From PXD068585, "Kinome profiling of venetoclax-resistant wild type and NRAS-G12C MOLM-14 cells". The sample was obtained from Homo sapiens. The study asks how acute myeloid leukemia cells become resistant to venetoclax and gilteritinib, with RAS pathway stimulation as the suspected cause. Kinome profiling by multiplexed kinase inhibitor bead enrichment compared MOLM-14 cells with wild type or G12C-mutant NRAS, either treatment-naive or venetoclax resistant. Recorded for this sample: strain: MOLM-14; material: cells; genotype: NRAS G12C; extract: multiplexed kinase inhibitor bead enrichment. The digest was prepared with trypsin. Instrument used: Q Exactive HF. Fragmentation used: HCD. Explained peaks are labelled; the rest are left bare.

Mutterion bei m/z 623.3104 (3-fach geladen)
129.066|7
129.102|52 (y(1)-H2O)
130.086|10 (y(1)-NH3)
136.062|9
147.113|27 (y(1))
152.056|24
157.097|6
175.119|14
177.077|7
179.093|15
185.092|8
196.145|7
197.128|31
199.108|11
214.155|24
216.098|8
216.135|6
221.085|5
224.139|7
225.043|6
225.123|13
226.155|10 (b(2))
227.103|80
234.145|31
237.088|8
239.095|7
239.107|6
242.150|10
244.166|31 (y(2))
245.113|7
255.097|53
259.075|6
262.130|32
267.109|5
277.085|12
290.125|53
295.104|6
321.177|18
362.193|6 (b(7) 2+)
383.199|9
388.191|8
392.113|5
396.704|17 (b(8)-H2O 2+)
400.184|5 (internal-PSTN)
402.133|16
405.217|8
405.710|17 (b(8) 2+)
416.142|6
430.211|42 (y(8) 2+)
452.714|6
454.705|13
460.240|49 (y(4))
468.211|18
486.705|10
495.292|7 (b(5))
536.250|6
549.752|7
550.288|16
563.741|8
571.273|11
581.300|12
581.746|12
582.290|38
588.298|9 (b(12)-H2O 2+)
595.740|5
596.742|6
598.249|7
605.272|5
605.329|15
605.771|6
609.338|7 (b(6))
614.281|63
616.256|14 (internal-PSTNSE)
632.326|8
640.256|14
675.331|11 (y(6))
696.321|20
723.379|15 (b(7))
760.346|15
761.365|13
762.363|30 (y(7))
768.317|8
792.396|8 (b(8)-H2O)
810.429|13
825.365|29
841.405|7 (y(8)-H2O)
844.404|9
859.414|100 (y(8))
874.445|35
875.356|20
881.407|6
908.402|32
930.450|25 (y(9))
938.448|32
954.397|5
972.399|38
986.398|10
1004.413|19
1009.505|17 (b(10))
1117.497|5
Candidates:
  KPPTANNSQAPSTNSEPK 99%
Mods: none
Calculated monoisotopic mass: 1866.9072 Da
Error: +1.2 ppm
Matched intensity: 30%
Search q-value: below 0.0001
From protein: Serine/threonine-protein kinase tousled-like 1 (TLK1, Q9UKI8)
Observed mass: 1866.909 Da